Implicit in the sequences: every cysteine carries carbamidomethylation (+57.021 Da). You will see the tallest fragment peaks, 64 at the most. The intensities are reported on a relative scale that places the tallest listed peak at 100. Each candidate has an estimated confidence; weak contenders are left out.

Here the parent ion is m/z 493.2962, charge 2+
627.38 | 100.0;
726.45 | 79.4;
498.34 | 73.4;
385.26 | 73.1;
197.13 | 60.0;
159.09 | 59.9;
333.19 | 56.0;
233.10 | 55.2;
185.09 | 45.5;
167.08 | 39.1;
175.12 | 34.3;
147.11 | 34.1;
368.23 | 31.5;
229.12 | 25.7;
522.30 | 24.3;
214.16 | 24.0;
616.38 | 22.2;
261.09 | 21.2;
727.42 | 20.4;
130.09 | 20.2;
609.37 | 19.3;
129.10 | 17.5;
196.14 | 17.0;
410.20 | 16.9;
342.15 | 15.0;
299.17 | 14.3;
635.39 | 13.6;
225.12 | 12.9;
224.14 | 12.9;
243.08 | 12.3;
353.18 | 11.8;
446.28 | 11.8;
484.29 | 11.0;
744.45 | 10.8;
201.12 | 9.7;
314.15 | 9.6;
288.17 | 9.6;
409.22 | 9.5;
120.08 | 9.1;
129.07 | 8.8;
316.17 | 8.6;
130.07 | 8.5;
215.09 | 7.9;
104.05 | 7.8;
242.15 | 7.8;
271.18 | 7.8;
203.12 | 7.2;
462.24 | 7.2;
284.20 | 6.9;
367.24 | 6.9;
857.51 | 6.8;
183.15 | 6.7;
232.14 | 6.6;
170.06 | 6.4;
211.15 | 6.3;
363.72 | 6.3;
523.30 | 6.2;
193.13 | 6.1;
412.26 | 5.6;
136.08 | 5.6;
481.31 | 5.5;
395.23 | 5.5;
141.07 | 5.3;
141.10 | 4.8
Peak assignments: y1 (147.11); y2 (333.19); y3 (446.28); y5 (616.38); y6 (744.45); y7 (857.51); b2 (242.15); y1-H2O (129.10); y1-NH3 (130.09); y2-NH3 (316.17); y6-NH3 (727.42); b2-H2O (224.14); b2-NH3 (225.12); b3-NH3 (353.18); b4-H2O (409.22); b4-NH3 (410.20); b5-H2O (522.30); b6-H2O (635.39); a2 (214.16); parent-H2O++ (484.29); int(GLI) (284.20); int(LQG) (299.17); int(LQGL) (412.26); immonium W (159.09)
Putative peptide: QLQGLIWK - high, 99%
Mods: none
Elemental formula: C47H76N12O11
Bonds covered: 6 of 7
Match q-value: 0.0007
Source protein: Enolase-phosphatase E1 (A0A8R2R8M9)
Residues: 1540-1547
Observed mass: 984.578 Da
Order taken from the database: G4-L5

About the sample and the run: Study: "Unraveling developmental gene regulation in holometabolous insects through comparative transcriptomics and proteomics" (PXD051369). organism=Bombyx mori. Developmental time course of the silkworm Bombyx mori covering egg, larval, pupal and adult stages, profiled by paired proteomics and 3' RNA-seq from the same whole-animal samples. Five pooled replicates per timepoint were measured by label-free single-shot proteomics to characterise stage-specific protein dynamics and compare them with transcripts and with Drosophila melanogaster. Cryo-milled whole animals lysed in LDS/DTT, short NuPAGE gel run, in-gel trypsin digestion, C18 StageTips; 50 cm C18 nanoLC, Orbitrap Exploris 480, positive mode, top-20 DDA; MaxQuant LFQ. Sample details: material: whole animal; time: pupa, day 3 post-pupation; stage: pupa. Enzymatic digestion was performed using trypsin. Fragmentation by HCD; spectra measured on Orbitrap Exploris 480.